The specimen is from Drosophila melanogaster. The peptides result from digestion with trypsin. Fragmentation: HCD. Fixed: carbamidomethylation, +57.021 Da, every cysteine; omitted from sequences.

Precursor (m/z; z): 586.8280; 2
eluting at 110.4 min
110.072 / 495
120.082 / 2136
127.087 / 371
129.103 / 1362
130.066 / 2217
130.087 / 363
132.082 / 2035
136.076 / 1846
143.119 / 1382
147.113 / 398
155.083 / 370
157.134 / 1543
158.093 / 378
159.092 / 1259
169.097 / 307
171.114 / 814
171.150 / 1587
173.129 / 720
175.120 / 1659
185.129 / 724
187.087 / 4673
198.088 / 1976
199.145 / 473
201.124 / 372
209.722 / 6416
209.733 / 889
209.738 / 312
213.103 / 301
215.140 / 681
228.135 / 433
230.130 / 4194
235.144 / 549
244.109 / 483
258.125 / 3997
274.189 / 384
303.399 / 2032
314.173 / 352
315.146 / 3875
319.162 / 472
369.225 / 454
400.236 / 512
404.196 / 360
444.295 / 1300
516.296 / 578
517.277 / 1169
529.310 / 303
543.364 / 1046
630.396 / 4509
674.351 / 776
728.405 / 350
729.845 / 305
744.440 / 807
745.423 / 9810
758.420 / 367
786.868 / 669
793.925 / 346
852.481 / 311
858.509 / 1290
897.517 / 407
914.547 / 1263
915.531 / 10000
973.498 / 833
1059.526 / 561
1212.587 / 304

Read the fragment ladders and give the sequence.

Precursor at m/z 586.8280 and 2+, hence neutral mass 1171.641 Da.

Series: y; read from: C-terminus; start: water plus a proton (19.018):
y1 175.120: +156.102 = R
y2 274.189: +99.069 = V
y4 444.295: +170.106 = a mass that would fit A + V, or G + L/I
y5 543.364: +99.069 = V
y6 630.396: +87.032 = S
y7 745.423: +115.027 = a mass that would fit D
y8 858.509: +113.086 = L/I
y9 915.531: +57.022 = G
Last y ion to whole peptide (MH+): 257.12 = a mass that would fit A + W, or E + K, or E + Q

Take a proton (1.007) as the start and read the b series from the N-terminus:
b2 258.125: +257.118 = a mass that would fit A + W, or E + K, or E + Q
b3 315.146: +57.021 = G

These singly charged ions give only part of the sequence: {257.118}GL{115.027}SV{170.106}VR. Read L as L or I.

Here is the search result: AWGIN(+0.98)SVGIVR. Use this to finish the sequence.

257.118 Da is AW, whose residues add up to 257.116.
115.027 Da is N(+0.98), whose residues add up to 115.027.
170.106 Da is GI, whose residues add up to 170.106.
Calculated mass 1171.635 Da; observed 1171.641 Da.

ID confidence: 99%
Assigned peaks: 175.120 [y1], 274.189 [y2], 444.295 [y4], 543.364 [y5], 630.396 [y6], 745.423 [y7], 858.509 [y8], 915.531 [y9], 258.125 [b2], 315.146 [b3], 158.093 [y1-NH3], 897.517 [y9-H2O], 230.130 [a2], 143.119 [GI-CO internal], 171.114 [GI internal], 244.109 [WG internal], 159.092 [immonium W]